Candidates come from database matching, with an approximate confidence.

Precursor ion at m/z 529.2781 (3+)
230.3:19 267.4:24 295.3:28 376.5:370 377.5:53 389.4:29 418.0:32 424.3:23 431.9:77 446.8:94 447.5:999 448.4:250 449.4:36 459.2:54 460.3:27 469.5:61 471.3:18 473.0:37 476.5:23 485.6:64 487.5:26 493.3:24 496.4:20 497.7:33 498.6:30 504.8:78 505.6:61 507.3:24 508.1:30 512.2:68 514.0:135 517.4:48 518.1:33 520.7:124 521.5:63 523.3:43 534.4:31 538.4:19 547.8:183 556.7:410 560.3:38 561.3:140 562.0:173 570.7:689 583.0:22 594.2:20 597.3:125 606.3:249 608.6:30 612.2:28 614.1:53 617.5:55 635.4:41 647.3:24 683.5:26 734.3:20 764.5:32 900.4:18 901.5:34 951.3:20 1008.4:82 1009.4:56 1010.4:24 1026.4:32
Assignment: EGDVHTLGC(cam)GIAK(tmt) [0.98]
Molecular formula: C64[13C]4H113N18[15N]O22S
Explained intensity: 51%
Species: Mus musculus
Residues the ladder does not order: E1-H5, T6-L7, G8-C9
Explained peaks: 447.5: y2 | 570.7: b11(2+) | 376.5: y1 | 448.4: y2 M+1 | 606.3: b12(2+) | 561.3: b11-H2O(2+) | 514.0: b10(2+) | 617.5: y4 | 377.5: y1 M+1 | 418.0: y6(2+) | 538.4: b5

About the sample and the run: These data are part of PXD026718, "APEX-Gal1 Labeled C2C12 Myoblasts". Origin (species): Mus musculus. Proteolysis was carried out with trypsin. Fragmentation by CID; spectra measured on Orbitrap Fusion. Expect fragment mass errors of up to 0.5 m/z.